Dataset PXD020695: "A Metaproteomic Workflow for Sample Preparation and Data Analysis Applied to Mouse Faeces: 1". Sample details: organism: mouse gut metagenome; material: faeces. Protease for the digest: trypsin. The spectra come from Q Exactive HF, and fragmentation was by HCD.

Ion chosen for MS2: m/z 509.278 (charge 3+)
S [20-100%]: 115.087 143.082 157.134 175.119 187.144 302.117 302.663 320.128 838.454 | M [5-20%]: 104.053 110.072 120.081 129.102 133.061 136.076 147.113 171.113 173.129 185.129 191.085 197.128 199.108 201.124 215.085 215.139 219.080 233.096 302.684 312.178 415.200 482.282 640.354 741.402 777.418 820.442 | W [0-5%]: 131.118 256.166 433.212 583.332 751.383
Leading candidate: AALSMTIPTGTGIHR [very high, 99%]
Theoretical neutral mass: 1524.8082 Da | Intensity explained: 81% | Cleavages seen: 9 of 14 | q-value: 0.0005 | Measured neutral mass: 1524.812 Da
Annotation: {"y1+ +R": 175.119, "y2+ +H": 312.178, "y4+ +GI": 482.282, "y5+ +T": 583.332, "y6+ +G": 640.354, "y7+ +T": 741.402, "y8+ +P": 838.454, "b2+ +AA": 143.082, "b3+ +L": 256.166, "y8-H2O+": 820.442, "a2+": 115.087, "int. AL-CO": 157.134, "int. GI": 171.113, "int. LS-CO": 173.129, "int. AL": 185.129, "int. TI-CO": 187.144, "int. SM-CO": 191.085, "int. TI-H2O": 197.128, "int. PT": 199.108, "int. LS": 201.124, "int. MT-H2O": 215.085, "int. TI": 215.139, "int. SM": 219.080, "int. MT": 233.096, "int. SMT-H2O": 302.117, "int. SMT": 320.128, "int. LSMT": 433.212, "imm M": 104.053, "imm H": 110.072}